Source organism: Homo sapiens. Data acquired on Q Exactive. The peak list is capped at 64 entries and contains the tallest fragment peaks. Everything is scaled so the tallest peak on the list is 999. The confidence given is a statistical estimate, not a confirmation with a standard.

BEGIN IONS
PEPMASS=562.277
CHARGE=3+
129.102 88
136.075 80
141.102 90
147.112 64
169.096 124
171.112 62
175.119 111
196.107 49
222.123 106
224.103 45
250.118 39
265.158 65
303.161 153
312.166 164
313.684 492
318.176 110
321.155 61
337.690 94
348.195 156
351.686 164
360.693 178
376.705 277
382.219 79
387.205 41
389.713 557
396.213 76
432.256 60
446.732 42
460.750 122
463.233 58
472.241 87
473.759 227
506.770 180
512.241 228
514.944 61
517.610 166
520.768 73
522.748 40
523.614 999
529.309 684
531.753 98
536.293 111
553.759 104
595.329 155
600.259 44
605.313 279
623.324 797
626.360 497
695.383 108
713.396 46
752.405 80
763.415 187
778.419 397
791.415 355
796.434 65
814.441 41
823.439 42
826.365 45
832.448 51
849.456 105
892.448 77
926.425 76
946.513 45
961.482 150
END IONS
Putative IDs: {"RPAGPGSPATS[+79.9663]PPASVR": "98%"}
Mods: phosphorylation on S11
Chemical formula: C68H114N23O25P
Calculated mass: 1683.8094 Da
Source protein: G-protein coupled receptor 143 (GPR143, P51810)
Protein positions: 53-69
Species: Homo sapiens
Stretches of unproven order: R1-G4, P5-G6, A14-V16
Identified fragments:
| m/z | ion |
|---|---|
| 141.102 | internal PA-CO |
| 169.096 | internal PA |
| 175.119 | y1 |
| 265.158 | y5++ |
| 303.161 | b7-H2O++ |
| 312.166 | b7++ |
| 313.684 | y6++ |
| 348.195 | y7-H3PO4++ |
| 351.686 | b8-H2O++ |
| 360.693 | b8++ |
| 382.219 | b4 |
| 387.205 | b9-H2O++ |
| 396.213 | b9++ |
| 432.256 | y4 |
| 446.732 | b10++ |
| 522.748 | y10-H2O++ |
| 529.309 | y5 |
| 531.753 | y10++ |
| 536.293 | b6 |
| 595.329 | a7 |
| 605.313 | b7-H2O |
| 623.324 | b7 |
| 626.360 | y6 |
| 695.383 | y7-H3PO4 |
| 763.415 | a9 |
| 791.415 | b9 |
| 796.434 | y8-H3PO4 |
| 961.482 | b11-H3PO4 |